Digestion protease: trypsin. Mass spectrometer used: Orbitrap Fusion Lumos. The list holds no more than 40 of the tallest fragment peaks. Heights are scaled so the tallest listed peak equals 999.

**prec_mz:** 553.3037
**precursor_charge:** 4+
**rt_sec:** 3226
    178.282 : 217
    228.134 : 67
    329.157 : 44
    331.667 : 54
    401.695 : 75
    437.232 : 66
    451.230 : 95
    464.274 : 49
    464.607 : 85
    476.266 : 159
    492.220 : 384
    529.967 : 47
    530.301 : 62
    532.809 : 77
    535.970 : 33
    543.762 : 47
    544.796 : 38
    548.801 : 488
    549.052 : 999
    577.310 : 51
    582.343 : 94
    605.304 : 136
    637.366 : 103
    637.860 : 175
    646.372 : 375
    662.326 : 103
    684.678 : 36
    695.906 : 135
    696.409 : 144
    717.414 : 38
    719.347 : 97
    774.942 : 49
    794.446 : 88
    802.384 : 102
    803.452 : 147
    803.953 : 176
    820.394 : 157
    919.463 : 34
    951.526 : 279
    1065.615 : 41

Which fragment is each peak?
* 717.414 = y(6)
* 951.526 = y(8) +PH
* 476.266 = y(8)++
* 532.809 = y(9)++ +I
* 582.343 = y(10)++ +V
* 646.372 = y(11)++ +Q
* 695.906 = y(12)++ +V
* 464.274 = y(12)+++
* 774.942 = y(14)++ +GT
* 803.452 = y(15)++ +G
* 535.970 = y(15)+++
* 329.157 = b(3) +RGD
* 492.220 = b(4) +Y
* 605.304 = b(5) +L
* 662.326 = b(6) +G
* 331.667 = b(6)++
* 719.347 = b(7) +G
* 820.394 = b(8) +T
* 919.463 = b(9) +V
* 637.366 = y(11)-H2O++
* 637.860 = y(11)-NH3++
* 794.446 = y(15)-H2O++
* 802.384 = b(8)-H2O
* 401.695 = b(8)-H2O++
* 451.230 = b(9)-H2O++
* 577.310 = a(5)
* 548.801 = prec-H2O++++
* 549.052 = prec-NH3++++
* 228.134 = internal VQ
* 696.409 = y(12)++ iso1
* 803.953 = y(15)++ iso1

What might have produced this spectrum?
RGDYLGGTVQVIPHITNELK
Probability: 99%

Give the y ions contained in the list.
y6, y8, y9, y10, y11, y12, y14 and y15.

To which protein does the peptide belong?
CTP synthase (pyrG, P13242), residues 104 to 123.